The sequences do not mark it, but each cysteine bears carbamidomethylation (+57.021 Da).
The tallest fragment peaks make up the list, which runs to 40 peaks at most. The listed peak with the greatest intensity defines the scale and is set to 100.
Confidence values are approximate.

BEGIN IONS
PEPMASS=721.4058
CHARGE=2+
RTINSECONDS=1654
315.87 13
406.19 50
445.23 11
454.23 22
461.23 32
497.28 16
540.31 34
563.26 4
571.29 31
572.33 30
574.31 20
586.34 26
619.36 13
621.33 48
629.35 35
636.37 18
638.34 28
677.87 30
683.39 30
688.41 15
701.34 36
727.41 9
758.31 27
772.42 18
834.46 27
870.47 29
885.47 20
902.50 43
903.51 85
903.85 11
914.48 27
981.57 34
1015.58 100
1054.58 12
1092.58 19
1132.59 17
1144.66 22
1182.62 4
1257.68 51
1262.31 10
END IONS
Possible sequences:
#1 AINQLNTLIQEGK 0.99
Modified residues: none; Precursor mass error: +2.4 ppm; Share of listed intensity explained: 36%; Observed mass: 1440.797 Da; Order not fixed by the main ion series: A1-I2, N6-L8, Q10-K13
Labelled peaks: 461.23 is y4, 540.31 is b5, 572.33 is y10++, 574.31 is y5, 629.35 is y11++, 885.47 is y8-NH3, 902.50 is y8, 981.57 is b9, 1015.58 is y9, 1257.68 is y11

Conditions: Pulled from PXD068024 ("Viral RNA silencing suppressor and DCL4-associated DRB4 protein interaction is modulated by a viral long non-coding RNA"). The specimen is from Nicotiana benthamiana. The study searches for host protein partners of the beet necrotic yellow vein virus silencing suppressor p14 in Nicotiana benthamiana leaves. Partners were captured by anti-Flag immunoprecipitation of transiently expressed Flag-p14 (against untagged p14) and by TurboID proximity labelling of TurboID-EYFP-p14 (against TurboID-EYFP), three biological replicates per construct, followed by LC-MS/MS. The digest was prepared with trypsin.